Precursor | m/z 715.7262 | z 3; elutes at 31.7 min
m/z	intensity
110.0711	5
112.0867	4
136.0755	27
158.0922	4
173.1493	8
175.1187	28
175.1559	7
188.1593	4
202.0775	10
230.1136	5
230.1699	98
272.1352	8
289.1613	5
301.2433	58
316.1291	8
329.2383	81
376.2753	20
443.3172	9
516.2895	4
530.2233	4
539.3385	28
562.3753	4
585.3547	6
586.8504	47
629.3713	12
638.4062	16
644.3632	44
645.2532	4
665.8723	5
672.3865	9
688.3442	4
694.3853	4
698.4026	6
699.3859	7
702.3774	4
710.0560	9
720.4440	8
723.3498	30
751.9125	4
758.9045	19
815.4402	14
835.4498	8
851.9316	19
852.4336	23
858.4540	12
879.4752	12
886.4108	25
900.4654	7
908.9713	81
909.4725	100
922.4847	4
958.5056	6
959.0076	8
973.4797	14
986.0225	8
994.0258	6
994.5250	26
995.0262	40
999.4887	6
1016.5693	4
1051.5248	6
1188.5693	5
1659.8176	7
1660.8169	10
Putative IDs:
- [TMT6plex]-VPW[Dioxidation]VDDK[TMT6plex]GEIQVNR (prob. 85%)
Formula: C89[13C]8H155N23[15N]2O29
Calculated monoisotopic mass: 2144.1632 Da
Cleavages seen: 11 of 13
Neutral mass: 2144.157 Da
Order taken from the database: P2-W3, V4-D5
Labelled peaks: 112.0867 immonium R-NH3 | 158.0922 y1-NH3 | 175.1187 y1 | 230.1699 cleaved tag | 272.1352 y2-NH3 | 289.1613 y2 | 301.2433 a1 | 316.1291 internal-PW[Dioxidation] | 329.2383 b1 | 516.2895 y4 | 530.2233 internal-PW[Dioxidation]VD | 586.8504 y8++ | 629.3713 y5 | 644.3632 b3 | 645.2532 internal-PW[Dioxidation]VDD | 665.8723 b7++ | 694.3853 b8++ | 710.0560 precursor-NH3+++ | 758.9045 b9++ | 815.4402 y7 | 851.9316 y12-NH3++ | 852.4336 y12-NH3++ iso1 | 858.4540 b5 | 879.4752 b11++ | 900.4654 y13-NH3++ | 908.9713 y13++ | 909.4725 y13++ iso1 | 973.4797 b6 | 986.0225 b13++

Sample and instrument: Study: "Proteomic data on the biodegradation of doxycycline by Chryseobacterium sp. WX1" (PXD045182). Origin (species): Chryseobacterium sp. P567. Conditions of this sample: strain: WX1; material: cells; time: 24 h; medium: doxycycline degradation medium. Enzyme used for proteolysis: trypsin. Instrument: Orbitrap Exploris 480 (fragmentation by HCD).